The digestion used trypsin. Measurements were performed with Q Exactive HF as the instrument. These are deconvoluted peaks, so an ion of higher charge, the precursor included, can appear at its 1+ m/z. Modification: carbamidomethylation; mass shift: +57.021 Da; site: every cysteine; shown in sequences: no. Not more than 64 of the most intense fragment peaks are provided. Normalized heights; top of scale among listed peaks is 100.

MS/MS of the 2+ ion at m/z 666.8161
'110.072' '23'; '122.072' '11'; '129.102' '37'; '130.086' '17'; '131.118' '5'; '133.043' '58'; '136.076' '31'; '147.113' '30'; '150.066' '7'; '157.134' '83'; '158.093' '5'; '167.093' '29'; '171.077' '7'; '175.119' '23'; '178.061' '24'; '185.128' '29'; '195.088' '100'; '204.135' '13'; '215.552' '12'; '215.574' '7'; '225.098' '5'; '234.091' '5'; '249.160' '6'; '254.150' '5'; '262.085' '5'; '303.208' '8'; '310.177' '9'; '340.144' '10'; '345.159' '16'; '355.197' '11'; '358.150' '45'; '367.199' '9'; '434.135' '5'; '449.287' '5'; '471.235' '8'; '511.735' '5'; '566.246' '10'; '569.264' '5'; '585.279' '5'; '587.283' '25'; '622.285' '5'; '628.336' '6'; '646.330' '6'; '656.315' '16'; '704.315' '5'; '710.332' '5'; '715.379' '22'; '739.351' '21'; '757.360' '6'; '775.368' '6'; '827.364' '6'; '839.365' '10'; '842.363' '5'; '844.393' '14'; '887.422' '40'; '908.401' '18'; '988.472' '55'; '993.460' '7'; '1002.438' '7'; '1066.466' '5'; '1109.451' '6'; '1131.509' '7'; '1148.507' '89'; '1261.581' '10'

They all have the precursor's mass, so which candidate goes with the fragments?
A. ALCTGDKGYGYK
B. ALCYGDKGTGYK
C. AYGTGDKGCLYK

Answer: A, ALCTGDKGYGYK.

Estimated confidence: almost certain, 99%
Peak labels:
129.102: y1-18
130.086: y1-17
133.043: C(cam) immonium
136.076: Y immonium
147.113: y1
157.134: a2
185.128: b2
234.091: int. CT-28
262.085: int. CT
310.177: y2
345.159: b3
367.199: y3
434.135: int. CTGD
566.246: y10-17^2
587.283: y5
622.285: y11-18^2
715.379: y6
887.422: y8
988.472: y9
1148.507: y10
1261.581: y11